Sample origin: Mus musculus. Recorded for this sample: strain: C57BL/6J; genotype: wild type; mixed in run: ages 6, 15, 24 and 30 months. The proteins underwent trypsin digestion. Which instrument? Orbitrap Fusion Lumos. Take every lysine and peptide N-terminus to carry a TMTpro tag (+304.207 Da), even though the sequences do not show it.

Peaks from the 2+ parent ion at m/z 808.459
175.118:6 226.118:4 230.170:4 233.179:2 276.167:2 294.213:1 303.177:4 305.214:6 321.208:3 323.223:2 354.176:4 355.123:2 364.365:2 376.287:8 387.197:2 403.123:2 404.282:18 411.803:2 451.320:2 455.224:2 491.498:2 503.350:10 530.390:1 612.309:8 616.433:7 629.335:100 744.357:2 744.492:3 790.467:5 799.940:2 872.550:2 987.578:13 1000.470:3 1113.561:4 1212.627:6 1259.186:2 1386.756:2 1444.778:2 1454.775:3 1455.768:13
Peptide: VVLQQDPQQTR
Match confidence: secure
Chemical formula: C63[13C]7H119N19[15N]2O22
Calculated monoisotopic mass: 1614.9014 Da
Matched intensity: 79%
Bonds covered: 8 of 10
From protein: Periplakin (Ppl, Q9R269)
Protein positions: 1446-1456
Taxon: Mus musculus
Neutral mass: 1614.903 Da
Order not fixed by the main ion series: P7-Q9
Assigned peaks:
175.118 y1
226.118 int PQ
276.167 y2
305.214 cleaved tag
354.176 int PQQ
376.287 a1
387.197 y3-NH3
404.282 b1
455.224 int PQQT
503.350 b2
612.309 y5-NH3
616.433 b3
629.335 y5
744.357 y6
744.492 b4
799.940 precursor-NH3^2
872.550 b5
987.578 b6
1000.470 y8
1113.561 y9
1212.627 y10